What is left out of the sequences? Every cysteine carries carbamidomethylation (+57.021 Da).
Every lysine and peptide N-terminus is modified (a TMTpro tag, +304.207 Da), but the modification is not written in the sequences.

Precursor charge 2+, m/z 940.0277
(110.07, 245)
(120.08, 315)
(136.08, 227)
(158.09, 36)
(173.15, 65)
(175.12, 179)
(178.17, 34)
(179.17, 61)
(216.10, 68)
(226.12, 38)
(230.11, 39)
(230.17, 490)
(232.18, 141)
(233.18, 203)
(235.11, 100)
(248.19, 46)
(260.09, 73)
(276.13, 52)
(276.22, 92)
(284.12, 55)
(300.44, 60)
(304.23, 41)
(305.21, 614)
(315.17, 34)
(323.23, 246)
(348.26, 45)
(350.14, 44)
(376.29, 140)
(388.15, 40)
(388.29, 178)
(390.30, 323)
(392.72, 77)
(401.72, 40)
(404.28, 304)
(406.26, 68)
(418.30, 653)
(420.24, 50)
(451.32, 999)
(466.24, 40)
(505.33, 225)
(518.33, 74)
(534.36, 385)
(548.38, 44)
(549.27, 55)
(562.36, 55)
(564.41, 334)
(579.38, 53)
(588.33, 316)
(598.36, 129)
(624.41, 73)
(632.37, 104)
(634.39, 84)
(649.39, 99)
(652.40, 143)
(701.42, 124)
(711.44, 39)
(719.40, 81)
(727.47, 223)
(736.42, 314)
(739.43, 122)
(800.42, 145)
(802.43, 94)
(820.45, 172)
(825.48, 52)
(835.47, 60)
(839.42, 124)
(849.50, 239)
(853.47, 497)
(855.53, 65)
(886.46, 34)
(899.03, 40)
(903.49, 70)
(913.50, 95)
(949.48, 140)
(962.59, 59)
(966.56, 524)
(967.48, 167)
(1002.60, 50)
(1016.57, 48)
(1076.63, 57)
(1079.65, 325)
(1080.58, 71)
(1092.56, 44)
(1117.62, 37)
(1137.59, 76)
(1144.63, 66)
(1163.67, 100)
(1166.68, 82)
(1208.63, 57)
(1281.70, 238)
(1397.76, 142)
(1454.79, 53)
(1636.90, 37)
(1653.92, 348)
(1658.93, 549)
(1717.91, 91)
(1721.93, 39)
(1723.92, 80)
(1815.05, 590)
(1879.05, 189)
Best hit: ISFSNIISDM[+15.9949]K
Est. probability: 0.99
Close rivals: none in contention
Mods: oxidation on M10
Elemental formula: C71[13C]14H141N15[15N]4O25S
Theoretical neutral mass: 1878.0418 Da
Error: -0.5 ppm
Explained intensity: 47%
From protein: Small ribosomal subunit protein mS31 (MRPS31, Q92665)
Protein positions: 199-209
Organism: Homo sapiens
Order not fixed by the main ion series: none
Ions assigned: 120.08 immonium F | 305.21 tag ion | 315.17 internal SNI | 390.30 a1 | 418.30 b1 | 451.32 y1 | 505.33 b2 | 534.36 y2-CH4SO | 598.36 y2 | 624.41 a3 | 634.39 b3-H2O | 649.39 y3-CH4SO | 652.40 b3 | 711.44 a4 | 736.42 y4-CH4SO | 739.43 b4 | 800.42 y4 | 825.48 a5 | 835.47 b5-H2O | 849.50 y5-CH4SO | 853.47 b5 | 913.50 y5 | 962.59 y6-CH4SO | 966.56 b6 | 1076.63 y7-CH4SO | 1079.65 b7 | 1163.67 y8-CH4SO | 1166.68 b8 | 1281.70 b9 | 1397.76 y10-CH4SO | 1879.05 parent

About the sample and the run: The sample was obtained from Homo sapiens. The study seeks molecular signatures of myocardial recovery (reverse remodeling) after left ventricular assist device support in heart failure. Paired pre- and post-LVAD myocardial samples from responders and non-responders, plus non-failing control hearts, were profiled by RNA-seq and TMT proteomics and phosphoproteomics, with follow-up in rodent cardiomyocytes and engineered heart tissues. Proteins were cut into peptides with trypsin. The mass spectrometer was Q Exactive HF-X. Processing: isotope clusters collapsed and converted to charge 1; other peaks left as measured.